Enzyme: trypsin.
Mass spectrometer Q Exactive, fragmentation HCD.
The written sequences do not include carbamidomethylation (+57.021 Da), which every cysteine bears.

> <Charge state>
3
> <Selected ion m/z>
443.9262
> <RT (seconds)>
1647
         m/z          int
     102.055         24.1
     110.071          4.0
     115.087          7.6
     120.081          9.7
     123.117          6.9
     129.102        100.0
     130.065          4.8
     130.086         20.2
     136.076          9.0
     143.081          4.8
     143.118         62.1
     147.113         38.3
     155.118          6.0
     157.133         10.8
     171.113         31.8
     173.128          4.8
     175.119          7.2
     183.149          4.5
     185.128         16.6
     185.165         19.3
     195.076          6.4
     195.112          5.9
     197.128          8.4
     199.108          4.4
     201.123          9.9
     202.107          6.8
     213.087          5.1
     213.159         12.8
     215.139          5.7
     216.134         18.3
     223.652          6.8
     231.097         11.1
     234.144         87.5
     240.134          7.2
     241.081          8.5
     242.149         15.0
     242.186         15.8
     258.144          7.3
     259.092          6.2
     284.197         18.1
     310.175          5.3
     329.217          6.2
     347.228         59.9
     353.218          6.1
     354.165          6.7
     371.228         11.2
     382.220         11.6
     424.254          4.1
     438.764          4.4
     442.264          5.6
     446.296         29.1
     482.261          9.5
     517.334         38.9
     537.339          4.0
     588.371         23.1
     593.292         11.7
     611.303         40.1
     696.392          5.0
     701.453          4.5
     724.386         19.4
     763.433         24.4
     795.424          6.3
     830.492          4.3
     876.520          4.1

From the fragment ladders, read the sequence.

At charge 3+, a precursor m/z of 443.9262 gives a neutral mass of 1328.757 Da.

y series read C-terminus first; origin at water plus a proton (19.018):
y1 147.113: +128.095 = K
y2 234.144: +87.031 = S
y3 347.228: +113.084 = L/I
y4 446.296: +99.068 = V
y5 517.334: +71.038 = A
y6 588.371: +71.037 = A
y7 701.453: +113.082 = L/I
y8 830.492: +129.039 = E
The whole peptide (MH+) lies 499.27 above the last y ion, matching unidentified residues

Together the steps give [499.27]ELAAVLSK, with each open stretch written as its mass. I and L are not distinguished.

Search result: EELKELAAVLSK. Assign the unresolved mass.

499.27 Da is EELK, whose residues add up to 499.264.
The peptide's calculated mass is 1328.755 Da.

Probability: 99%
Marked peaks:
129.102  y1-H2O
234.144  y2
143.118  int AV-CO
347.228  y3
611.303  b5-H2O
517.334  y5
147.113  y1
171.113  int AV
446.296  y4
102.055  a1
588.371  y6
130.086  y1-NH3
724.386  b6-H2O
185.165  int VL-CO
216.134  y2-H2O
284.197  int AVL
185.128  int LA
242.186  int LK
242.149  int AAV
213.159  int VL
371.228  int ELK
231.097  a2
157.133  int LA-CO
201.123  int LS
482.261  b4-H2O
241.081  b2-H2O
115.087  int AA-CO
258.144  int KE
240.134  int KE-H2O
223.652  y4 2+
354.165  b3-H2O
795.424  b7-H2O
329.217  y3-H2O
259.092  b2
353.218  int ELK-H2O
215.139  y4-NH3 2+
442.264  int KELA
143.081  int AA
173.128  int LS-CO
701.453  y7
830.492  y8